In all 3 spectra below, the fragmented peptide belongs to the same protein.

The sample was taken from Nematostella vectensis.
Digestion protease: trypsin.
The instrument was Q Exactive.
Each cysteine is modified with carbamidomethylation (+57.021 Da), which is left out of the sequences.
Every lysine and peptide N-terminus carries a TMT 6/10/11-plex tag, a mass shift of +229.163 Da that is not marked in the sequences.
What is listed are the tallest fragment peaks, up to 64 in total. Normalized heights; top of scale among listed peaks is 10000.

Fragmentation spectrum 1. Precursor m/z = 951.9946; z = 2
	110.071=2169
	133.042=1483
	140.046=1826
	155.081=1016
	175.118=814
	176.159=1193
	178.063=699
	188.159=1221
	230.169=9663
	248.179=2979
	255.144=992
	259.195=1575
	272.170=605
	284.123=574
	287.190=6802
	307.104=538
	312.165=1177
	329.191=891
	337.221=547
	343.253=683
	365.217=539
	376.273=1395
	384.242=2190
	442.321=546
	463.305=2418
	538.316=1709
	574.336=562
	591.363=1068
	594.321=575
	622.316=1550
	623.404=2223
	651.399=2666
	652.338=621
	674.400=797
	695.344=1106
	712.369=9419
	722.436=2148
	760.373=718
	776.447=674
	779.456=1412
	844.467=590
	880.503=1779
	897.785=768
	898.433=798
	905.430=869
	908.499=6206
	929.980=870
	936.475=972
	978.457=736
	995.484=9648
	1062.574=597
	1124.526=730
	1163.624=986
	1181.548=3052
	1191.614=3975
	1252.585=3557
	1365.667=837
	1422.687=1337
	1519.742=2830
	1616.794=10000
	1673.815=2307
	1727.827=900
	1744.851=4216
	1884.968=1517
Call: GPPGLAGEPGEPGTQGPR
Assignment confidence: 99%
Assignments:
| m/z | ion |
|---|---|
| 1616.794 | y17 |
| 230.169 | whole tag |
| 995.484 | y10 |
| 712.369 | y7 |
| 287.190 | b1 |
| 908.499 | b8 |
| 1191.614 | b11 |
| 1252.585 | y13 |
| 1181.548 | y12 |
| 1519.742 | y16 |
| 651.399 | b5 |
| 623.404 | a5 |
| 384.242 | b2 |
| 722.436 | b6 |
| 880.503 | a8 |
| 538.316 | b4 |
| 259.195 | a1 |
| 779.456 | b7 |
| 1422.687 | y15 |
| 312.165 | y3-NH3 |
| 695.344 | y7-NH3 |
| 155.081 | int(PG) |
| 255.144 | y2-NH3 |
| 1163.624 | a11 |
| 329.191 | y3 |
| 1365.667 | y14 |
| 175.118 | y1 |
| 898.433 | y9 |
| 978.457 | y10-NH3 |
| 1124.526 | y11 |
| 760.373 | y16^2+ |
| 272.170 | y2 |
| 1062.574 | b10 |
| 284.123 | int(GEP) |
| 365.217 | int(PPGL) |

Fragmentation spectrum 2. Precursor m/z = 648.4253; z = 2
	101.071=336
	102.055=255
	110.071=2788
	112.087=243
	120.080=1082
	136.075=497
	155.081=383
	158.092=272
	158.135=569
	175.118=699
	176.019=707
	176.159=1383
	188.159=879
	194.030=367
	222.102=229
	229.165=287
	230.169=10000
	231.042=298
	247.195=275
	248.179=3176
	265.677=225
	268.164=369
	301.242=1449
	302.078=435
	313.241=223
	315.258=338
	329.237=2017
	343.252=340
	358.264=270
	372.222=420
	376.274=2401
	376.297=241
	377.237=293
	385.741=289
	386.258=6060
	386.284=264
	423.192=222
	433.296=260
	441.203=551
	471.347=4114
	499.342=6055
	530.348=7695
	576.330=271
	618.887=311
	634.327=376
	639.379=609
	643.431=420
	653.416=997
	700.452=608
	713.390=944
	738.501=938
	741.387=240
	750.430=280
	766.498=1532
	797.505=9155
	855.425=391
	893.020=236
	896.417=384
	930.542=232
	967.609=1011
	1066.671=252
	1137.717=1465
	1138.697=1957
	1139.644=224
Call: VGIPGLPGK
Assignment confidence: 99%
Assignments:
| m/z | ion |
|---|---|
| 230.169 | whole tag |
| 797.505 | y6 |
| 530.348 | y3 |
| 386.258 | b2 |
| 499.342 | b3 |
| 471.347 | a3 |
| 376.274 | y1 |
| 329.237 | b1 |
| 766.498 | b6 |
| 301.242 | a1 |
| 967.609 | y8 |
| 653.416 | b5 |
| 738.501 | a6 |
| 700.452 | y5 |
| 643.431 | y4 |
| 155.081 | int(PG) |
| 268.164 | int(GIP) |
| 358.264 | a2 |
| 433.296 | y2 |

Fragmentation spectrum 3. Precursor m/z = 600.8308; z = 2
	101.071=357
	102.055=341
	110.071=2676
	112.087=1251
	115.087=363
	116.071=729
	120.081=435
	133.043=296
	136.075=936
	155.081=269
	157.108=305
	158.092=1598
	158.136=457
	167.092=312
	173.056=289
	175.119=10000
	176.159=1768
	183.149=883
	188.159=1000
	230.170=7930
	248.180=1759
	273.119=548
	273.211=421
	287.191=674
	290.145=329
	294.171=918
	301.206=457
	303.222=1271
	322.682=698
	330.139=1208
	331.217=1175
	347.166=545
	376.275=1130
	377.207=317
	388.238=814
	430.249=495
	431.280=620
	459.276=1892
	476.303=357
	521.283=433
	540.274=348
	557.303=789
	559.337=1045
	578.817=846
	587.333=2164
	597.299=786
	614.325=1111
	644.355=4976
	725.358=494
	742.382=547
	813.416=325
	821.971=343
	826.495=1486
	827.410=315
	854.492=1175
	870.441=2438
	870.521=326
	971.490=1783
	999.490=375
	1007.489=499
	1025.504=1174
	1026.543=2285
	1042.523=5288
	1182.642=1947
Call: TGAQGPIGDR
Assignment confidence: 99%
Assignments:
| m/z | ion |
|---|---|
| 175.119 | y1 |
| 230.170 | whole tag |
| 644.355 | b5 |
| 870.441 | y9 |
| 1026.543 | b9 |
| 587.333 | b4 |
| 459.276 | b3 |
| 158.092 | y1-NH3 |
| 826.495 | a7 |
| 303.222 | a1 |
| 112.087 | immonium R-NH3 |
| 330.139 | y3-NH3 |
| 331.217 | b1 |
| 854.492 | b7 |
| 614.325 | y6 |
| 559.337 | a4 |
| 388.238 | b2 |
| 557.303 | y5 |
| 597.299 | y6-NH3 |
| 431.280 | a3 |
| 273.119 | y2-NH3 |
| 742.382 | y7 |
| 347.166 | y3 |
| 725.358 | y7-NH3 |
| 101.071 | immonium Q |
| 540.274 | y5-NH3 |
| 290.145 | y2 |
| 813.416 | y8 |
| 157.108 | y1-H2O |
| 173.056 | int(GD) |
| 155.081 | int(GP) |

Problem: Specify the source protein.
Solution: Fibrillar collagen NC1 domain-containing protein (NEMVEDRAFT_v1g205652, A7S288).

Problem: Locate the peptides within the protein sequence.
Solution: VGIPGLPGK (145-153), GPPGLAGEPGEPGTQGPR (164-181), TGAQGPIGDR (963-972).

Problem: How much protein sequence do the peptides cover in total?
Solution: The peptides cover 37 of the 1448 residues, i.e. 3%.